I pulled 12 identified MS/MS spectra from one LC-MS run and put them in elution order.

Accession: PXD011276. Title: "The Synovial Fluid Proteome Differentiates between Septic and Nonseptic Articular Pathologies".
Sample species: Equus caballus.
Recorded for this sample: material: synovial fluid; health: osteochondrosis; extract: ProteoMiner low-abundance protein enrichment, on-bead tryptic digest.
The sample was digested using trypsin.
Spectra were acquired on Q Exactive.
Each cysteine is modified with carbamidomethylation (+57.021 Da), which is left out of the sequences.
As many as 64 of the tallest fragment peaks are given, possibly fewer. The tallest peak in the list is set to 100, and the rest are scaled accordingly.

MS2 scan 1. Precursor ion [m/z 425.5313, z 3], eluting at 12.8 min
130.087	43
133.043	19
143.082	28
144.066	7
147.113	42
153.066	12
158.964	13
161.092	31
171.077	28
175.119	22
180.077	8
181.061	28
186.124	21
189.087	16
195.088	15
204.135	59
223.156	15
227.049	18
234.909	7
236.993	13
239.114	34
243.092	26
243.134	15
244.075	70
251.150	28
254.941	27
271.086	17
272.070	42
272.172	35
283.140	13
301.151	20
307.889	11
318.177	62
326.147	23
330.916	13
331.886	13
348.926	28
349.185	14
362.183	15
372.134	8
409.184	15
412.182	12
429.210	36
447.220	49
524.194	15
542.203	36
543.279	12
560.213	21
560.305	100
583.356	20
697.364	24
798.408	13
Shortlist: {"QCTSTHLENGK": 0.99}
Mods: only the fixed ones; Error: -0.0 ppm; Share of listed intensity explained: 60%; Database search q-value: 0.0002; Neutral mass: 1273.572 Da; Order not fixed by the main ion series: Q1-S4
Peak labels: 147.113: y1+ | 204.135: y2+ | 318.177: y3+ | 447.220: y4+ | 560.305: y5+ | 697.364: y6+ | 349.185: y6++ | 798.408: y7+ | 130.087: y1-NH3+ | 186.124: y2-H2O+ | 301.151: y3-NH3+ | 429.210: y4-H2O+ | 543.279: y5-NH3+ | 271.086: b2-H2O+ | 272.070: b2-NH3+ | 372.134: b3-H2O+ | 560.213: b5-H2O+ | 161.092: int. TS-CO | 171.077: int. TS-H2O | 189.087: int. TS | 223.156: int. HL-CO | 239.114: int. TH | 243.134: int. LE | 251.150: int. HL | 326.147: int. STH | 133.043: imm(C(cam))

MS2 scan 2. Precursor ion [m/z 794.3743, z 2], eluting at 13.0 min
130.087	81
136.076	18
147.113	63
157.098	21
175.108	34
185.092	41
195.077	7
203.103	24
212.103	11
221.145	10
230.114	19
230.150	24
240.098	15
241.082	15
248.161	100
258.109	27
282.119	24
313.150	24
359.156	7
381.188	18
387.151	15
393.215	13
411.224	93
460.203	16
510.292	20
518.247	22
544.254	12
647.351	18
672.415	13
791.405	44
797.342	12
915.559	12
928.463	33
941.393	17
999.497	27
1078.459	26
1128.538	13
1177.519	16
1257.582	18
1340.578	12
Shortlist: {"TTQEEAHGSHVYTK": 0.99}
Mods: none; Error: +1.0 ppm; Share of listed intensity explained: 89%; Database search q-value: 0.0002; Neutral mass: 1586.734 Da; Order not fixed by the main ion series: G8-S9
Peak labels: 147.113: y1+ | 248.161: y2+ | 411.224: y3+ | 510.292: y4+ | 647.351: y5+ | 791.405: y7+ | 928.463: y8+ | 999.497: y9+ | 1128.538: y10+ | 1257.582: y11+ | 203.103: b2+ | 460.203: b4+ | 797.342: b7+ | 941.393: b9+ | 1078.459: b10+ | 1177.519: b11+ | 1340.578: b12+ | 130.087: y1-NH3+ | 230.150: y2-H2O+ | 393.215: y3-H2O+ | 185.092: b2-H2O+ | 313.150: b3-H2O+ | 175.108: a2+ | 212.103: int. TQ-H2O | 230.114: int. TQ | 240.098: int. QE-H2O | 258.109: int. QE | 282.119: int. HGS | 359.156: int. TQE | 381.188: int. GSHV | 387.151: int. QEE | 136.076: imm(Y)

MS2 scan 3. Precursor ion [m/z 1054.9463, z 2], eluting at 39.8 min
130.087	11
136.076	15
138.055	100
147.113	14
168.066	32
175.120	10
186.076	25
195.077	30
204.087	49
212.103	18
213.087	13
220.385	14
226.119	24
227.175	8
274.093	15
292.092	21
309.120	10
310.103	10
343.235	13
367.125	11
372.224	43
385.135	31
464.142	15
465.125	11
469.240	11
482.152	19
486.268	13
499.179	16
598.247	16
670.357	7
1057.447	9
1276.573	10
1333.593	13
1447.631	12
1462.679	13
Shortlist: {"NPDGDVNGPWCYTM[Oxidation]NPQK": 0.90}
Mods: oxidation on M14; Error: +2.5 ppm; Share of listed intensity explained: 45%; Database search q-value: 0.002; Neutral mass: 2107.878 Da; Order not fixed by the main ion series: N1-P2, D3-D5, N7-W10, C11-M14, P16-Q17
Peak labels: 147.113: y1+ | 372.224: y3+ | 486.268: y4+ | 1057.447: y8+ | 212.103: b2+ | 499.179: b5+ | 598.247: b6+ | 130.087: y1-NH3+ | 469.240: y4-NH3+ | 670.357: y6-CH4SO+ | 1276.573: y10-CH4SO+ | 1333.593: y11-CH4SO+ | 195.077: b2-NH3+ | 309.120: b3-H2O+ | 310.103: b3-NH3+ | 367.125: b4-NH3+ | 482.152: b5-NH3+ | 385.135: int. PDGD | 136.076: imm(Y)

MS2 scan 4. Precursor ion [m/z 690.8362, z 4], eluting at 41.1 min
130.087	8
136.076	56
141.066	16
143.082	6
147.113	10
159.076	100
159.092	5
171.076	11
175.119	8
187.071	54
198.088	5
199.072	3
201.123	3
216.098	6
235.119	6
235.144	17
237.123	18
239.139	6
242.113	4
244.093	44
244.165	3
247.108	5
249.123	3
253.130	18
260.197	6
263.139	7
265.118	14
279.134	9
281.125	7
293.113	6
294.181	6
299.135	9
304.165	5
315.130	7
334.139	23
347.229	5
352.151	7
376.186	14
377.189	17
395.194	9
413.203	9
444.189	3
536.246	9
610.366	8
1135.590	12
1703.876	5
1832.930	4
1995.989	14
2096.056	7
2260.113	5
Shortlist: {"DAGASTYVYEFQHRPSFSSVMRPK": 0.90}
Mods: none; Error: +1.1 ppm; Share of listed intensity explained: 66%; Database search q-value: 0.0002; Neutral mass: 2759.316 Da; Order not fixed by the main ion series: D1-A2, S5-V8, F11-R14, P15-R22
Peak labels: 147.113: y1+ | 244.165: y2+ | 1135.590: y10+ | 1703.876: y14+ | 1832.930: y15+ | 1995.989: y16+ | 187.071: b2+ | 244.093: b3+ | 315.130: b4+ | 130.087: y1-NH3+ | 159.076: a2+ | 216.098: a3+ | 235.144: int. YV-CO | 237.123: int. TY-CO | 247.108: int. TY-H2O | 263.139: int. YV | 265.118: int. TY | 293.113: int. YE | 334.139: int. STY-H2O | 352.151: int. STY | 136.076: imm(Y)

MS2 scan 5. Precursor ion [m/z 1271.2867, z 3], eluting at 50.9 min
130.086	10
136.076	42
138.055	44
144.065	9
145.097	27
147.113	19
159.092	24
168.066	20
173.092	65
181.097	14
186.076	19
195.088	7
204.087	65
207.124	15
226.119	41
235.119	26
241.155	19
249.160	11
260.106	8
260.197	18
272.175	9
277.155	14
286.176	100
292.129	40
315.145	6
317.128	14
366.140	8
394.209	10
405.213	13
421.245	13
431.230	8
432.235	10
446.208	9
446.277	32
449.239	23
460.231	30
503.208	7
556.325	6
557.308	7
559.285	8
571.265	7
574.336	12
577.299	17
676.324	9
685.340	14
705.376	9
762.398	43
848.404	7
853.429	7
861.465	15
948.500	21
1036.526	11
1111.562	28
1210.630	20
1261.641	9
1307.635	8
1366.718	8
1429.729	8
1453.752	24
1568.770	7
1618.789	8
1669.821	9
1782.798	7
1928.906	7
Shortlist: {"TAIYQPQPHPQPAPYGHCVTDSGVVYSVGMQWLK": 0.99}
Mods: only the fixed ones; Error: +2.5 ppm; Share of listed intensity explained: 75%; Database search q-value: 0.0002; Neutral mass: 3810.838 Da; Order not fixed by the main ion series: T1-A2, P6-H9, P10-Q11, P12-A13, P14-V19, G23-V24
Peak labels: 147.113: y1+ | 260.197: y2+ | 446.277: y3+ | 574.336: y4+ | 705.376: y5+ | 762.398: y6+ | 861.465: y7+ | 948.500: y8+ | 1111.562: y9+ | 1210.630: y10+ | 1366.718: y12+ | 1453.752: y13+ | 1568.770: y14+ | 1669.821: y15+ | 173.092: b2+ | 286.176: b3+ | 449.239: b4+ | 577.299: b5+ | 1036.526: b9+ | 1261.641: b11+ | 1429.729: b13+ | 130.086: y1-NH3+ | 556.325: y4-H2O+ | 557.308: y4-NH3+ | 559.285: b5-H2O+ | 145.097: a2+ | 421.245: a4+ | 195.088: int. GH | 207.124: int. PH-CO | 226.119: int. QP | 235.119: int. PH | 249.160: int. IY-CO | 260.106: int. CV | 277.155: int. IY | 292.129: int. YQ | 315.145: int. QW | 317.128: int. GMQ | 394.209: int. PQPA | 405.213: int. IYQ | 460.231: int. PQPH | 503.208: int. GMQW | 685.340: int. PQPHPQ | 136.076: imm(Y) | 159.092: imm(W)

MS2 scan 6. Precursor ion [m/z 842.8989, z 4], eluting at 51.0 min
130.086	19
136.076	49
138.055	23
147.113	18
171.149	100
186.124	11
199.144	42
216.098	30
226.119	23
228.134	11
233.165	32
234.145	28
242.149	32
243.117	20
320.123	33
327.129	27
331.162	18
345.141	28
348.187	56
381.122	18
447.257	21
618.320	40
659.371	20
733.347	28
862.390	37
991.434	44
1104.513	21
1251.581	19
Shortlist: {"VVTNYFSAHDNNANLQTDIFLEEDGNVNSK": 0.90}
Mods: none; Error: +2.1 ppm; Share of listed intensity explained: 79%; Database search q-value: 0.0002; Neutral mass: 3367.566 Da; Order not fixed by the main ion series: T3-I19, G25-N26
Peak labels: 147.113: y1+ | 234.145: y2+ | 348.187: y3+ | 447.257: y4+ | 618.320: y6+ | 733.347: y7+ | 862.390: y8+ | 991.434: y9+ | 1104.513: y10+ | 1251.581: y11+ | 199.144: b2+ | 130.086: y1-NH3+ | 331.162: y3-NH3+ | 171.149: a2+ | 216.098: int. TN | 228.134: int. NL | 242.149: int. LQ | 327.129: int. QTD-H2O | 345.141: int. QTD | 136.076: imm(Y)

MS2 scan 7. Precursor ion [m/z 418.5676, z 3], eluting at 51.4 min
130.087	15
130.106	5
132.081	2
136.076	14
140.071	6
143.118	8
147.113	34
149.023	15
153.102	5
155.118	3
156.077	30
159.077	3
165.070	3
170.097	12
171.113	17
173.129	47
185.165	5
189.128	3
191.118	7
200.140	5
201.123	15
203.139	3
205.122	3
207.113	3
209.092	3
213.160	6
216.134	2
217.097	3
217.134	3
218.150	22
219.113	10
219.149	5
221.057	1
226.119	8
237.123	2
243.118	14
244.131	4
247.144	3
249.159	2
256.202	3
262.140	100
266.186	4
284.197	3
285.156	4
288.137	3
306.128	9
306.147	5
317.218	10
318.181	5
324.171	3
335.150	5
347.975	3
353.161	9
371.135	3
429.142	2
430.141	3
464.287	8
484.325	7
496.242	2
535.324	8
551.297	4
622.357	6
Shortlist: {"TVLGNFSAFVAK": 0.99}
Mods: none; Error: -0.5 ppm; Share of listed intensity explained: 33%; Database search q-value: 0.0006; Neutral mass: 1252.681 Da; Order not fixed by the main ion series: T1-V2, L3-F6
Peak labels: 147.113: y1+ | 218.150: y2+ | 317.218: y3+ | 464.287: y4+ | 535.324: y5+ | 622.357: y6+ | 201.123: b2+ | 130.087: y1-NH3+ | 200.140: y2-H2O+ | 173.129: a2+ | 285.156: int. LGN | 288.137: int. FSA-H2O | 306.147: int. FSA | 318.181: int. AFV

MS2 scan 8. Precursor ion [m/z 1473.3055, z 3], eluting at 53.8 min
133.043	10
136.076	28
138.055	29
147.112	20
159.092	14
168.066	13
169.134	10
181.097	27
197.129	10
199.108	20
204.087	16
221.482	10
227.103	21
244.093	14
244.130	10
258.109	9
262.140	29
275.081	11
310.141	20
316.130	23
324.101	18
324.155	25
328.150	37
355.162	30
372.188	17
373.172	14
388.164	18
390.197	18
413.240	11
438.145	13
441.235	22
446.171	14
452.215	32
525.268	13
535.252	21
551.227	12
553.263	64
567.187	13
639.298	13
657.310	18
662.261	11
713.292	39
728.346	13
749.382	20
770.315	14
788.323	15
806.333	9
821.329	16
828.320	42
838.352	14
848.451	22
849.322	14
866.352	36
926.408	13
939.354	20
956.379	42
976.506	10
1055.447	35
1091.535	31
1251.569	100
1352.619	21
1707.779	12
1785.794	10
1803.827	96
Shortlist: {"WEYCNIPSCTSSSVPTEITDASEPPEQTPVVQDCYQDK": 0.90}
Mods: only the fixed ones; Error: -0.9 ppm; Share of listed intensity explained: 79%; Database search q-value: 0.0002; Neutral mass: 4416.895 Da; Order not fixed by the main ion series: W1-E2, Y3-I6, P7-E23, P24-Q27, P29-V30
Peak labels: 147.112: y1+ | 262.140: y2+ | 390.197: y3+ | 553.263: y4+ | 713.292: y5+ | 828.320: y6+ | 956.379: y7+ | 1055.447: y8+ | 1251.569: y10+ | 1352.619: y11+ | 1803.827: y15+ | 316.130: b2+ | 866.352: b6+ | 244.130: y2-H2O+ | 372.188: y3-H2O+ | 373.172: y3-NH3+ | 535.252: y4-H2O+ | 939.354: y7-NH3+ | 849.322: b6-NH3+ | 838.352: a6+ | 169.134: int. VP-CO | 181.097: int. PT-H2O | 197.129: int. VP | 199.108: int. PT | 227.103: int. EP | 244.093: int. QD | 258.109: int. EQ | 275.081: int. CN | 310.141: int. PTE-H2O | 324.101: int. YC | 324.155: int. EPP | 328.150: int. PTE | 355.162: int. PEQ | 388.164: int. CNI | 438.145: int. YCN | 441.235: int. PTEI | 446.171: int. PSCT | 452.215: int. PPEQ | 551.227: int. YCNI | 567.187: int. EYCN | 657.310: int. PTEITD | 133.043: imm(C(cam)) | 136.076: imm(Y) | 159.092: imm(W)

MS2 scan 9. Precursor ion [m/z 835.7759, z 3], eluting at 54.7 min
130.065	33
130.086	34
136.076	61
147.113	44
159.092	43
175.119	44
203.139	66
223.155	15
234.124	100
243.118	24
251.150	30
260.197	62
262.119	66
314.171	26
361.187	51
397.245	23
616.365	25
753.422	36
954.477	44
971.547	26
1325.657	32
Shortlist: {"NFVASHIANILNSEELHIQDLK": 0.90}
Mods: none; Error: +1.4 ppm; Share of listed intensity explained: 61%; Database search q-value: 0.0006; Neutral mass: 2504.306 Da; Order not fixed by the main ion series: N1-F2, A4-N9, N12-L16, I18-D20
Peak labels: 147.113: y1+ | 260.197: y2+ | 616.365: y5+ | 753.422: y6+ | 1325.657: y11+ | 262.119: b2+ | 361.187: b3+ | 954.477: b9+ | 130.086: y1-NH3+ | 234.124: a2+ | 223.155: int. HI-CO | 251.150: int. HI

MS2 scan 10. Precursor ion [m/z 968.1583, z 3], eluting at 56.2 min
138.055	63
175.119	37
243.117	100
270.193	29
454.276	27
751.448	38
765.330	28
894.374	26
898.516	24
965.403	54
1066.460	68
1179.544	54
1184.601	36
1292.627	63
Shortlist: {"RLPSPSLFGNDVNNVLLTAECQTSNR": 0.90}
Mods: only the fixed ones; Error: +4.4 ppm; Share of listed intensity explained: 75%; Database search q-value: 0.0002; Neutral mass: 2901.453 Da; Order not fixed by the main ion series: R1-L2, P3-S4, P5-L7, G9-D11, V12-V15, C21-N25
Peak labels: 175.119: y1+ | 765.330: y6+ | 894.374: y7+ | 965.403: y8+ | 1066.460: y9+ | 1179.544: y10+ | 1292.627: y11+ | 270.193: b2+ | 454.276: b4+ | 751.448: b7+ | 898.516: b8+ | 1184.601: b11+

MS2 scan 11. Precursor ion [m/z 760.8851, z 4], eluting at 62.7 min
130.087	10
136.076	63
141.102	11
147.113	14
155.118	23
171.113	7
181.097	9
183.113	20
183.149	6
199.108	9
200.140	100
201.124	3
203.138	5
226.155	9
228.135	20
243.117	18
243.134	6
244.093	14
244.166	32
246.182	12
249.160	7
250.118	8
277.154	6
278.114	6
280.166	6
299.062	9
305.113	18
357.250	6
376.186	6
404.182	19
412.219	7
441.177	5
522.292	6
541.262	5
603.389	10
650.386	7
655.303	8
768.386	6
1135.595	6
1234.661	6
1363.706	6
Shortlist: {"NIPTVNENLENYYLEVNELEKFEVK": 0.90}
Mods: none; Error: +1.2 ppm; Share of listed intensity explained: 69%; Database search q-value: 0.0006; Neutral mass: 3039.511 Da; Order not fixed by the main ion series: N1-I2, P3-E7, N8-L14, N17-E20, F22-E23
Peak labels: 147.113: y1+ | 246.182: y2+ | 522.292: y4+ | 650.386: y5+ | 1135.595: y9+ | 1234.661: y10+ | 1363.706: y11+ | 228.135: b2+ | 768.386: b7+ | 130.087: y1-NH3+ | 200.140: a2+ | 171.113: int. PT-CO | 181.097: int. PT-H2O | 183.113: int. TV-H2O | 199.108: int. PT | 201.124: int. TV | 243.134: int. LE | 244.093: int. NE | 249.160: int. YL-CO | 250.118: int. NY-CO | 277.154: int. YL | 278.114: int. NY | 376.186: int. FEV | 412.219: int. PTVN | 441.177: int. NYY | 541.262: int. PTVNE | 655.303: int. PTVNEN | 136.076: imm(Y)

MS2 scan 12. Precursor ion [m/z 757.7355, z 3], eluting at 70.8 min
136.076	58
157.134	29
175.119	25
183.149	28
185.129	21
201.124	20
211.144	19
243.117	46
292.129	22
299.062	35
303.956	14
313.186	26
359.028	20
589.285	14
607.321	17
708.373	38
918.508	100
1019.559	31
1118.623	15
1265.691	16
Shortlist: {"ALQMSLAYQFVTPLTSMTIR": 0.90}
Mods: none; Error: +1.9 ppm; Share of listed intensity explained: 78%; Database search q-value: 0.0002; Neutral mass: 2270.185 Da; Order not fixed by the main ion series: A1-L2, M4-Q9, P13-L14, S16-I19
Peak labels: 175.119: y1+ | 607.321: y5+ | 708.373: y6+ | 918.508: y8+ | 1019.559: y9+ | 1118.623: y10+ | 1265.691: y11+ | 185.129: b2+ | 313.186: b3+ | 157.134: a2+ | 183.149: int. PL-CO | 201.124: int. SL | 211.144: int. PL | 292.129: int. YQ | 136.076: imm(Y)